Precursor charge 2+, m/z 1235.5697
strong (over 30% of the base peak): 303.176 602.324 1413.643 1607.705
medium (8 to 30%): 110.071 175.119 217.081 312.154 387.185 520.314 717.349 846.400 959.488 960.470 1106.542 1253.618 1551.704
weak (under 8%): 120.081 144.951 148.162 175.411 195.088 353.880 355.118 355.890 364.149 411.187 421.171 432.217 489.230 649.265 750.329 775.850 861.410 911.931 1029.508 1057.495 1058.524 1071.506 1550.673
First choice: DTIGFDTLGHC(+57.02)FFLEDGIEQR (very high)
Modifications: carbamidomethylation on C11 | Calculated monoisotopic mass: 2469.1271 Da | Precursor error: -0.9 ppm | Cleavages seen: 15 of 20 | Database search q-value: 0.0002 | Precursor neutral mass: 2469.125 Da | Residues whose order the peaks leave open: D1-T2, I3-G4, F5-T7, G17-I18
Annotation:
mz,ion
175.119,y1
303.176,y2
432.217,y3
602.324,y5
717.349,y6
846.400,y7
959.488,y8
1106.542,y9
1253.618,y10
1413.643,y11
775.850,y12++
1607.705,y13
217.081,b2
387.185,b4
750.329,b7
1057.495,b10
312.154,b3-H2O
195.088,internal-GH
355.118,internal-GHC(+57.02)
364.149,internal-FDT
421.171,internal-GFDT
110.071,Imm-H
120.081,Imm-F

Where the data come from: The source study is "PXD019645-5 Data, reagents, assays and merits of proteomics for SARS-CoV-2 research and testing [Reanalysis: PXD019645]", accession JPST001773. The peptides result from digestion with trypsin. Source instrument: Orbitrap Fusion Lumos.